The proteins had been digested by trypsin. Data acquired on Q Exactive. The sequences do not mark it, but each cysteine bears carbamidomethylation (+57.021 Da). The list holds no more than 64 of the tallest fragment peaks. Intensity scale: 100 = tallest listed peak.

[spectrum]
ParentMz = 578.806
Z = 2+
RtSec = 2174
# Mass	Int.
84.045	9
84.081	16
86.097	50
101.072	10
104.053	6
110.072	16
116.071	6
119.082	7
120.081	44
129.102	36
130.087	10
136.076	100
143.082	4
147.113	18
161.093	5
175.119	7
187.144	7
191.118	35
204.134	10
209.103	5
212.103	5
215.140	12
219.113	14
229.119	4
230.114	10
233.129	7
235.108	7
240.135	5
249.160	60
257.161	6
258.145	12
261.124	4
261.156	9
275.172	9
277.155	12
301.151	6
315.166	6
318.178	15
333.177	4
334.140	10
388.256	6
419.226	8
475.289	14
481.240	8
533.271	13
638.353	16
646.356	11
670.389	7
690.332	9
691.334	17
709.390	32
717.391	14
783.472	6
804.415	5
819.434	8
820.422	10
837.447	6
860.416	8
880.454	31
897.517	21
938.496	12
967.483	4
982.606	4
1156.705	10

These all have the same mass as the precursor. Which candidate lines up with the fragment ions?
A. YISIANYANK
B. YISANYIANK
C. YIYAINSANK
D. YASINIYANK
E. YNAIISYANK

C: YIYAINSANK. Compare the matched b and y ions: 4 for A, 4 for B, 8 for C, 3 for D and 2 for E.

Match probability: 99%
Matched peaks: Imm-Y at 136.076, a2 at 249.160, Imm-L/I at 86.097, y1-H2O at 129.102, y8 at 880.454, y1 at 147.113, Imm-K-NH3 at 84.081, y7 at 717.391, y5 at 533.271, b2 at 277.155, y6 at 646.356, y1-NH3 at 130.087, y2 at 261.156, y4 at 419.226, y3-NH3 at 315.166
Probably co-isolated: AFTQAYSIQK (2+), giving b2 at 219.113, y2 at 275.172, y3 at 388.256, y4 at 475.289, y5 at 638.353, y6 at 709.390, y7 at 837.447, y8 at 938.496